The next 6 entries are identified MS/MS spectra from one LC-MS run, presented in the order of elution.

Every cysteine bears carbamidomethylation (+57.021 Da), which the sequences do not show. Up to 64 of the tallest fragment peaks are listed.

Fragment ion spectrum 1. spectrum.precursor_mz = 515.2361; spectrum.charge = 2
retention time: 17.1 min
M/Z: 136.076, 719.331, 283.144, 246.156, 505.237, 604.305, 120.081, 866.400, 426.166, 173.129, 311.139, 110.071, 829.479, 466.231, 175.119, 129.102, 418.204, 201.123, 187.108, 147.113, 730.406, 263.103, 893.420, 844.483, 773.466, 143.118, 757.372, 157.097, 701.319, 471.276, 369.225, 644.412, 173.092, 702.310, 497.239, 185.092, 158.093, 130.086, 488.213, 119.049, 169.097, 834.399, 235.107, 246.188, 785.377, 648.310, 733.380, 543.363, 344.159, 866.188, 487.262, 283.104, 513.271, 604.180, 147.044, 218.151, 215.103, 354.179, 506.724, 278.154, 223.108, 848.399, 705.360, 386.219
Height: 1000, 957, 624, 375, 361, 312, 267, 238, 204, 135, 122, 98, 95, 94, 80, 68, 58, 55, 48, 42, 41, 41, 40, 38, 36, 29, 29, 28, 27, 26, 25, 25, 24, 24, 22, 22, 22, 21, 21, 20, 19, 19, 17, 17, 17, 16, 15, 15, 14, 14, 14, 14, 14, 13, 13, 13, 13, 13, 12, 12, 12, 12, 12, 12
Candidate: YFDVSGDAR, probability 99%
Interpreted peaks:
ion	m/z
immonium F	120.081
immonium Y	136.076
y1-NH3	158.093
VS-H2O internal	169.097
y1	175.119
VS internal	187.108
DV internal	215.103
FD-CO internal	235.107
y2	246.156
FD internal	263.103
a2	283.144
b2	311.139
y3-NH3	344.159
y4	418.204
b3	426.166
y5-NH3	488.213
y5	505.237
precursor-NH3^2	506.724
y6	604.305
y7-H2O	701.319
y7-NH3	702.310
y7	719.331
y8	866.400

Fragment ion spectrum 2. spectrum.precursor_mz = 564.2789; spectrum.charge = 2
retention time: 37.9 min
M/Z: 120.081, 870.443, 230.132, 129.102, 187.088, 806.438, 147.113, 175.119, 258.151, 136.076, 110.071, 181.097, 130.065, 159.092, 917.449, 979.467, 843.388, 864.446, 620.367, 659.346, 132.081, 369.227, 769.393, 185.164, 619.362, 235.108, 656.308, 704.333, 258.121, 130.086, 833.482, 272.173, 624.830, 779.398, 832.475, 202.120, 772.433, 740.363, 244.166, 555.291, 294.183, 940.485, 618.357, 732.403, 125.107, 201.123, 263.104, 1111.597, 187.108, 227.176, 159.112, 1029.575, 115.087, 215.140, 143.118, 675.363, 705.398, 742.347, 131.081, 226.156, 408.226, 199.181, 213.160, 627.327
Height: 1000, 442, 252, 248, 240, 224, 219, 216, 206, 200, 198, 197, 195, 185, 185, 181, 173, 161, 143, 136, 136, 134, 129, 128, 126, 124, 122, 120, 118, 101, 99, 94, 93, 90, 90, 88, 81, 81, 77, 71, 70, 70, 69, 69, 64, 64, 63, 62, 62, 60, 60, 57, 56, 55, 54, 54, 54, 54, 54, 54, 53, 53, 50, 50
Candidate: AWTLM[+15.9949]QFSK, probability 98%
Interpreted peaks:
ion	m/z
immonium F	120.081
y1-H2O	129.102
y1-NH3	130.086
y1	147.113
immonium W	159.092
a2	230.132
b2	258.121
b5-CH4SO	555.291
y5	656.308
y6-CH4SO	705.398
y6	769.393
y7-CH4SO	806.438
y7	870.443
b8-CH4SO	917.449

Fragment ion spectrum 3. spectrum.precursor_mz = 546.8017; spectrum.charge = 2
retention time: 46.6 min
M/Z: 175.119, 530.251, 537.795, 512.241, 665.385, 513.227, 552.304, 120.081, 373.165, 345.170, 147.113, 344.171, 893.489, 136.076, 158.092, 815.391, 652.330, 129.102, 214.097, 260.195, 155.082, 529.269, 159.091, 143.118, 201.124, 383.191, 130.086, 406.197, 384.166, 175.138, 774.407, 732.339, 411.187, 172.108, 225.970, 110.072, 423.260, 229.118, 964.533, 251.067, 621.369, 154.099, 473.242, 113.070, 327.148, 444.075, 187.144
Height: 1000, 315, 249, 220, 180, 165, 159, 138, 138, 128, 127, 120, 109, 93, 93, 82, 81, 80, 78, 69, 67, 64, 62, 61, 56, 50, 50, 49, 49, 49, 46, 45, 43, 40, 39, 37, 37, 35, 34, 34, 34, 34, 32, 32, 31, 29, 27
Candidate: QADLIEYLK, probability 99%
Interpreted peaks:
ion	m/z
y1-H2O	129.102
y1-NH3	130.086
immonium Y	136.076
y1	147.113
a2	172.108
y2	260.195
IEY internal	406.197
b4-NH3	411.187
y3	423.260
precursor-H2O^2	537.795
y4	552.304
b6-H2O	652.330
y5	665.385
b7-H2O	815.391
y7	893.489
y8	964.533

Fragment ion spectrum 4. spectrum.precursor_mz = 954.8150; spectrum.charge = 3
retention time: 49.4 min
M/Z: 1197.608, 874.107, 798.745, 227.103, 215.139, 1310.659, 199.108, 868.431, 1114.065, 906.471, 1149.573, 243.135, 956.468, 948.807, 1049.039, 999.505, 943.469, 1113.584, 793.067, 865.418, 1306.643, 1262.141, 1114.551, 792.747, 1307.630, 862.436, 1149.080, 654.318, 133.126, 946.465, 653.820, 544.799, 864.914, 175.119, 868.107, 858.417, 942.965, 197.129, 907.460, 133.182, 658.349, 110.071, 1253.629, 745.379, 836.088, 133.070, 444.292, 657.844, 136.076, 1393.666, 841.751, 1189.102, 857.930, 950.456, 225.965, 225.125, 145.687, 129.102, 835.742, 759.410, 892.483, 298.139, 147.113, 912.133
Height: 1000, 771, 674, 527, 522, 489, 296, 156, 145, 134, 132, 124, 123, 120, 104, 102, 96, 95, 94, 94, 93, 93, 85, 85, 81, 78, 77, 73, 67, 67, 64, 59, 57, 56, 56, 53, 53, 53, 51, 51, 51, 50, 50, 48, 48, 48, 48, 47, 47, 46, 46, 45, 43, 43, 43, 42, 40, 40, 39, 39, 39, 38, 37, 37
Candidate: EIPEPAEVLRPHTSPSTDFGEEGVLR, probability 99%
Interpreted peaks:
ion	m/z
immonium H	110.071
y1	175.119
PE-CO internal	199.108
a2	215.139
b2-H2O	225.125
PE internal	227.103
b2	243.135
EPA internal	298.139
y4	444.292
y12^2	653.820
y12^2+i	654.318
y7	759.410
y23^3	841.751
b16-NH3^2	862.436
y16^2	864.914
y16^2+i	865.418
y24^3	874.107
y8	906.471
y17^2	942.965
y17^2+i	943.469
precursor-H2O^3	948.807
y18^2	999.505
y19^2	1049.039
y21^2	1149.080
y21^2+i	1149.573
y22-NH3^2	1189.102
y22^2	1197.608
y23-NH3^2	1253.629
y23^2	1262.141
y12	1306.643
y24^2	1310.659
y13	1393.666

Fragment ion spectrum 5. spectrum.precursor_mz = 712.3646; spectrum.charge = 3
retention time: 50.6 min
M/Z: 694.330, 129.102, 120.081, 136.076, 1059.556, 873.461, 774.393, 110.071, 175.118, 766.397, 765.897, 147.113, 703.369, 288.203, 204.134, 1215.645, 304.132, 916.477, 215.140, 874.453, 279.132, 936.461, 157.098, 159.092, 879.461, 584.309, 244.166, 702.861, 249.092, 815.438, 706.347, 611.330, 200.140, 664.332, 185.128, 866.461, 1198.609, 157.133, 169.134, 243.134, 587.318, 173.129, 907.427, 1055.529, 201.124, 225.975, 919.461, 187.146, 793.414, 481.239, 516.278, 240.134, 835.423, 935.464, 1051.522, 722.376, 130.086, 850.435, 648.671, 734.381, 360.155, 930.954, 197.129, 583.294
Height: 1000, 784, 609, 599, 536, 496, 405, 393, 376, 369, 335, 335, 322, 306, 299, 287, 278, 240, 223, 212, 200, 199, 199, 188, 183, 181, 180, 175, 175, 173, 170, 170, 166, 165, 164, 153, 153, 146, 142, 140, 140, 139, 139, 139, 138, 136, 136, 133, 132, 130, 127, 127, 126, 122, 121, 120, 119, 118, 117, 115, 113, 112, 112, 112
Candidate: GVM[+15.9949]TTVSDIGVSVVYAHDLR, probability 99%
Interpreted peaks:
ion	m/z
immonium H	110.071
a2	129.102
immonium Y	136.076
b2	157.098
y1	175.118
b3-CH4SO	240.134
y2	288.203
b3	304.132
y5	611.330
y13^2	722.376
y14^2	765.897
y14^2+i	766.397
y6	774.393
y15^2	815.438
y7	873.461
y17^2	916.477
y9	1059.556
y11-NH3	1198.609
y11	1215.645

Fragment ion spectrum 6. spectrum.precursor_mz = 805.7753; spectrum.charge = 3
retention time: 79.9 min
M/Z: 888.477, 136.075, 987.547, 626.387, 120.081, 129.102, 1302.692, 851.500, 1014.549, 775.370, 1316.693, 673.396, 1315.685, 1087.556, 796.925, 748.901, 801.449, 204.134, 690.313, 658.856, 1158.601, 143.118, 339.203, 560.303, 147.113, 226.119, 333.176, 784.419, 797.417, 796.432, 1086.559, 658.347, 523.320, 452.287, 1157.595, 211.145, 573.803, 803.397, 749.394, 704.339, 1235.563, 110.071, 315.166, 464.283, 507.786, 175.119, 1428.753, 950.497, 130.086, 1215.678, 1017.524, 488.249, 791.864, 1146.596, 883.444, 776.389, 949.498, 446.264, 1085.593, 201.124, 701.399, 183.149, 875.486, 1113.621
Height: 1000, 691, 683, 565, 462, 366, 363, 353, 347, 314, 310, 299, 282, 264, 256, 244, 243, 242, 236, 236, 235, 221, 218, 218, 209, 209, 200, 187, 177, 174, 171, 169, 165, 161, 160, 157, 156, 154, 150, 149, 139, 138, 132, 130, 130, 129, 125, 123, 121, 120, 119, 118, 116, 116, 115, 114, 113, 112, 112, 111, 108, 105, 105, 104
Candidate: AKLEALPQYVSDIVSQLNIEGK, probability 99%
Interpreted peaks:
ion	m/z
y1-H2O	129.102
y1-NH3	130.086
immonium Y	136.075
y1	147.113
LP-CO internal	183.149
y2	204.134
LP internal	211.145
PQ internal	226.119
y3-H2O	315.166
y3	333.176
LPQ internal	339.203
y4	446.264
PQYV internal	488.249
b9^2	507.786
y5	560.303
b6	626.387
b12^2	658.347
y6	673.396
PQYVSD internal	690.313
y7-NH3	784.419
y7	801.449
b8	851.500
y8	888.477
y9	987.547
b9	1014.549
b10	1113.621
y12	1302.692
b12	1315.685
b12+i	1316.693
b13	1428.753

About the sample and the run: Sample source (organism): Scophthalmus maximus. Sample conditions: material: liver lipid droplets; time: 48 hours post-injection; treatment: PBS injection (control). Digestion: trypsin. Fragmentation by HCD; spectra measured on Q Exactive HF.